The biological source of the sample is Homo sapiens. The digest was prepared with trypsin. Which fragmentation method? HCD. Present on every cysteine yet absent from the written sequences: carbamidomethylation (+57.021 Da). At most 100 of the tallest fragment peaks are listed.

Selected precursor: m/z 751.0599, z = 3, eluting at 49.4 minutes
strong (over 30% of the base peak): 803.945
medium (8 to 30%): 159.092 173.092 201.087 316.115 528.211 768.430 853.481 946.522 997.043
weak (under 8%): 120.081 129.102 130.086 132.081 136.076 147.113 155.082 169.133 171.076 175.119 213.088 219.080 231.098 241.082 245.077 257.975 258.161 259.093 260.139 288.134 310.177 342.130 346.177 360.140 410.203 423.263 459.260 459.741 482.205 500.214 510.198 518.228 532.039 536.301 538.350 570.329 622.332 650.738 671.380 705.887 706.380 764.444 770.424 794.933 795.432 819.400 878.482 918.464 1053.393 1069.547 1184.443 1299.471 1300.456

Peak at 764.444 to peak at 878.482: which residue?
Peak-to-peak difference 114.038; matches asparagine (N), residue mass 114.043.

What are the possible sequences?
EETWVPVFTQRNPEHLIR
Est. probability: 0.99

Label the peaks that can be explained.
120.081 imm(F)
159.092 imm(W)
175.119 y1
231.098 a2
241.082 b2-H2O
259.093 b2
260.139 int. TW-CO
288.134 int. TW
342.130 b3-H2O
360.140 b3
528.211 b4-H2O
538.350 y4
705.887 y11++
764.444 y6
794.933 y13-H2O++
795.432 y13-NH3++
803.945 y13++
853.481 y14++
878.482 y7
946.522 y15++
997.043 y16++

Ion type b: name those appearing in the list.
b2 and b3.

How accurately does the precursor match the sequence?
Expected m/z 751.0588; deviation +1.5 ppm.